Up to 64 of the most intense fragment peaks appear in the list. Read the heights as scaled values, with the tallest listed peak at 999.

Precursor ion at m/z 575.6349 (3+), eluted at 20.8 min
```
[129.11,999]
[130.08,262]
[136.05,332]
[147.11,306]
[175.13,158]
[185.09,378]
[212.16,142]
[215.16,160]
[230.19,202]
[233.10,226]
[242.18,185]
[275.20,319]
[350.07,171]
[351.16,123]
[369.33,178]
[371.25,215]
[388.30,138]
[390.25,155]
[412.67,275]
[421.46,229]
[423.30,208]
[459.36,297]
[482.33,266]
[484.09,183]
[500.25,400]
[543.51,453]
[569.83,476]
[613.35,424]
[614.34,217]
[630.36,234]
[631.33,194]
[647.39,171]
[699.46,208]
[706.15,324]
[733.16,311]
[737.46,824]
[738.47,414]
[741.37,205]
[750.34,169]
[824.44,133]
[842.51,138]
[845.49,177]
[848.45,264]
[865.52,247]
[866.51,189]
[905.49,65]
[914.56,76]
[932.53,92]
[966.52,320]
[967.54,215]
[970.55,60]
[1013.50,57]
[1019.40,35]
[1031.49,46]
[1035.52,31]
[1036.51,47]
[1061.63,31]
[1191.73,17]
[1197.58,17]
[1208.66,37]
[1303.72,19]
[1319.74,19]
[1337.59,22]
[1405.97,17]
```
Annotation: y(1) 147.11, y(2) 275.20, y(3) 388.30, y(4) 459.36, y(4)(2+) 230.19, y(6) 737.46, y(6)(2+) 369.33, y(7) 865.52, y(8) 966.52, y(8)(2+) 484.09, y(12)(2+) 733.16, b(11) 1337.59, y(1)-H2O 129.11, y(7)-NH3 848.45, b(4)-H2O 500.25, b(5)-H2O 613.35, b(6)-H2O 741.37, b(7)-H2O 842.51, b(8)-H2O 970.55, a(2) 233.10, y(3)-NH3 or b(3)-H2O 371.25, precursor-H2O(3+) 569.83, imm Y 136.05, y(6) isotope 738.47, y(8) isotope 967.54
Assignment: EMKELQTQYDALKK - 99%
Calculated mass: 1723.8815 Da; Precursor mass error: +0.8 ppm; Matched intensity: 57%; Bonds covered: 8 of 13; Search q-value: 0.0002; Protein match: Unconventional myosin-XVIIIa (Myo18a, Q9JMH9); Location: 1321-1334; Organism: Mus musculus; Precursor neutral mass: 1723.883 Da

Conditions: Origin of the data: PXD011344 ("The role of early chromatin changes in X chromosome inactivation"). The sample material stems from Mus musculus. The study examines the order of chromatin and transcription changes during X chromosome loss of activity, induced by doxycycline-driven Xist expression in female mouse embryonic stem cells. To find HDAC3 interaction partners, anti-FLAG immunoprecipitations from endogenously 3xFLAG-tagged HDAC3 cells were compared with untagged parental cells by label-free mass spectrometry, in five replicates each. The protease used was trypsin. Spectra were recorded on Orbitrap Fusion using HCD fragmentation. Fragments were measured at unit resolution, so match them within 0.5 m/z.